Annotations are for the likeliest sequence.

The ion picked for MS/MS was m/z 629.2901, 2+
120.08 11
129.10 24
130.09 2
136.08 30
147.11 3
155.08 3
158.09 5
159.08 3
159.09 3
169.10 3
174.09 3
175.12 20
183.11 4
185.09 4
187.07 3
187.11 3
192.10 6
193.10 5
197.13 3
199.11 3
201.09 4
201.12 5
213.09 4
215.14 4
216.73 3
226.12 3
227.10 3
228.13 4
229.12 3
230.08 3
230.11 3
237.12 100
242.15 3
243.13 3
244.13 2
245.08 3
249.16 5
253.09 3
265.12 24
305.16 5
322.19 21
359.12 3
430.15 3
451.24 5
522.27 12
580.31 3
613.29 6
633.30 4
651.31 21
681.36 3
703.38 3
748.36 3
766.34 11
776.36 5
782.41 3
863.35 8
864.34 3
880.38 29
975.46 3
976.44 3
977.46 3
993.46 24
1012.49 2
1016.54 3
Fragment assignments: {"175.12": "y1+ +R", "322.19": "y2+ +F", "522.27": "y4+ +AE", "651.31": "y5+ +E", "766.34": "y6+ +D", "880.38": "y7+ +N", "993.46": "y8+ +I", "265.12": "b2+ +TY", "158.09": "y1-NH3+", "305.16": "y2-NH3+", "633.30": "y5-H2O+", "863.35": "y7-NH3+", "975.46": "y8-H2O+", "976.44": "y8-NH3+", "237.12": "a2+", "201.09": "int. EA", "228.13": "int. IN", "230.08": "int. ND", "245.08": "int. DE", "359.12": "int. NDE", "430.15": "int. NDEA", "120.08": "imm(F)", "136.08": "imm(Y)"}
Candidate: TYINDEAEFR [99%]
Modified residues: none; Theoretical neutral mass: 1256.5673 Da; Backbone bonds with an ion: 7 of 9; Precursor neutral mass: 1256.566 Da; Order not shown by the fragments: T1-Y2, A7-E8

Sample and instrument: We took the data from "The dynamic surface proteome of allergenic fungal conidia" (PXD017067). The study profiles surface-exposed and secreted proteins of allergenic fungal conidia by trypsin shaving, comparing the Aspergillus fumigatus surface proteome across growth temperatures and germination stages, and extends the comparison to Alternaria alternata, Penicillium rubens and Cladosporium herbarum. Conditions of this sample: organism: Alternaria alternata; material: resting conidia. Cleaved with trypsin. The instrument in this experiment was Q Exactive.